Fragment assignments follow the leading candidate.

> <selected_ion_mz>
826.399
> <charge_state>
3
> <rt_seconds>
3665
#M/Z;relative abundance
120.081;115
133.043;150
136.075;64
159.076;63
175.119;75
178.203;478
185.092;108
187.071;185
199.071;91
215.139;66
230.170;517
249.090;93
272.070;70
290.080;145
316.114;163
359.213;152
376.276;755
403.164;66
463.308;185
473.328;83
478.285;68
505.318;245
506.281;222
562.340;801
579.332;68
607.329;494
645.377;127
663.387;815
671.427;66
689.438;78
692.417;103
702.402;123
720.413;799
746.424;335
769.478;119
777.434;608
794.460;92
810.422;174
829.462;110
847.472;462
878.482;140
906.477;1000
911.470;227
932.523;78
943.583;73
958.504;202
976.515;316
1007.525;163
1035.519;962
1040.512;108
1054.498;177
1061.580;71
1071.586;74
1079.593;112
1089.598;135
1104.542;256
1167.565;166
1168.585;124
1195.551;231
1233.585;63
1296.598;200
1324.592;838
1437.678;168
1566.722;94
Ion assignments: 376.276: y1 | 505.318: y2 | 562.340: y3 | 663.387: y4 | 810.422: y5 | 911.470: y6 | 1040.512: y7 | 359.213: b1 | 506.281: b2 | 607.329: b3 | 720.413: b4 | 777.434: b5 | 906.477: b6 | 1035.519: b7 | 1195.551: b8 | 1324.592: b9 | 1437.678: b10 | 1566.722: b11 | 645.377: y4-H2O | 746.424: y5-CH4SO | 847.472: y6-CH4SO | 976.515: y7-CH4SO | 1089.598: y8-CH4SO | 702.402: b4-H2O | 478.285: a2 | 579.332: a3 | 692.417: a4 | 878.482: a6 | 1007.525: a7 | 1296.598: a9 | 159.076: int(TG) | 187.071: int(GE) | 215.139: int(TL) | 249.090: int(TM(ox)) | 272.070: int(EC(cam)-H2O) | 290.080: int(EC(cam)) | 316.114: int(GEE) | 403.164: int(C(cam)EL) | 120.081: immonium F | 133.043: immonium C(cam) | 230.170: whole tag
Ranking:
- (tmt)-EFTLGEEC(cam)ELETM(ox)TGEK(tmt) - 99%
Modified residues: a TMT 6/10/11-plex tag on the N-terminus, carbamidomethylation on C8, oxidation on M13 and a TMT 6/10/11-plex tag on K17; Chemical formula: C99[13C]8H171N21[15N]2O39S2; Calculated monoisotopic mass: 2476.1755 Da; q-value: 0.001; Protein match: Fatty acid-binding protein, liver (Fabp1, P12710); Position in protein: 62-78; Peptide ends: one end was not made by the enzyme; Order taken from the database: none

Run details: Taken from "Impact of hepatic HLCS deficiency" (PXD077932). Organism(s): Mus musculus. Sample conditions: run type: fraction series; material: liver; genotype: Hlcs floxed; time: 24 h fasted; tmt mix: eGFP-injected control and iCre-injected Hlcs liver knockout; fraction: 21. The peptides come from proteins digested with trypsin. Acquired on Orbitrap Fusion Lumos with HCD.